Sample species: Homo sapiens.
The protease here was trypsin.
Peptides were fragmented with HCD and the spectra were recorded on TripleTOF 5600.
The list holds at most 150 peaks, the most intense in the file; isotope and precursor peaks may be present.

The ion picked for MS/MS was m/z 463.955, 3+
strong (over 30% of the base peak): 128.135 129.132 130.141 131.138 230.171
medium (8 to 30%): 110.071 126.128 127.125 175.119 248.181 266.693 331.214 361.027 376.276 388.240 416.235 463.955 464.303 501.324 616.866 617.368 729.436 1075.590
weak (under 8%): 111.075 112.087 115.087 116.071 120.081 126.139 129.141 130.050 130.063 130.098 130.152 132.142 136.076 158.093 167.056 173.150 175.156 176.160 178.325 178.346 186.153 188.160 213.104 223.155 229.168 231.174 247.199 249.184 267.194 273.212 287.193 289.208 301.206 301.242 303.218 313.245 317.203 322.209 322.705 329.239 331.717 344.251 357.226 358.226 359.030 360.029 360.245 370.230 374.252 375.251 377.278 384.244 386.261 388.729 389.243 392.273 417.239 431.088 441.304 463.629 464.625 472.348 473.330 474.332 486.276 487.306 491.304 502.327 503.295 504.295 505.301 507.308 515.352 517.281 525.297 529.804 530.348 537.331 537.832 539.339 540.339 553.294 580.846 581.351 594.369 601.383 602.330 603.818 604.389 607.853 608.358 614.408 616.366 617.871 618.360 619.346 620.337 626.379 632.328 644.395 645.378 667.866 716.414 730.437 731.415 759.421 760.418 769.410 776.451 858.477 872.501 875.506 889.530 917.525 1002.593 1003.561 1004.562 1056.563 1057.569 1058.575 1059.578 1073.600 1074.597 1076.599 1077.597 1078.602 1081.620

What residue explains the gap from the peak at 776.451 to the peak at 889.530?
The two peaks differ by 113.079; this matches leucine or isoleucine (L/I), residue mass 113.084.

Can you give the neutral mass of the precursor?
Neutral mass: 1388.843 Da; formula: (m/z − 1.00728) × 3.

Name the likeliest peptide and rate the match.
- [TMT6plex]-SALLDEK[TMT6plex]R (99%)

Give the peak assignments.
130.141,tag reporter
131.138,tag reporter
129.132,tag reporter
128.135,tag reporter
230.171,intact tag
126.128,tag reporter
501.324,b3
127.125,tag reporter
388.240,b2
175.119,y1
266.693,y2²⁺
331.214,y3²⁺
729.436,b5
463.955,parent³⁺
317.203,b1
473.330,a3
360.245,a2
614.408,b4
730.437,b5 M+1
502.327,b3 M+1
331.717,y3²⁺ M+1
231.174,intact tag M+1
858.477,b6
158.093,y1-NH3
759.421,y4-NH3
389.243,b2 M+1
515.352,y2-NH3
644.395,y3-NH3
289.208,a1
267.194,y2²⁺ M+1
132.142,tag reporter M+1
322.209,y3-H2O²⁺
537.331,y7²⁺
112.087,immonium R-NH3
872.501,y5-NH3
776.451,y4
474.332,a3 M+1
370.230,b2-H2O
129.141,tag reporter
889.530,y5
322.705,y3-NH3²⁺
537.832,y7²⁺ M+1
760.418,y4-NH3 M+1
388.729,y4²⁺

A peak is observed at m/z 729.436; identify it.
The identity of the m/z 729.436 peak is b5: the first 5 residues (SALLD), charge 1+.

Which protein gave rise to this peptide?
Myosin-10 (MYH10, P35580), residues 1725 to 1732.

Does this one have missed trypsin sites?
Yes, 1: after K7.

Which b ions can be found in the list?
b1, b2, b3, b4, b5 and b6.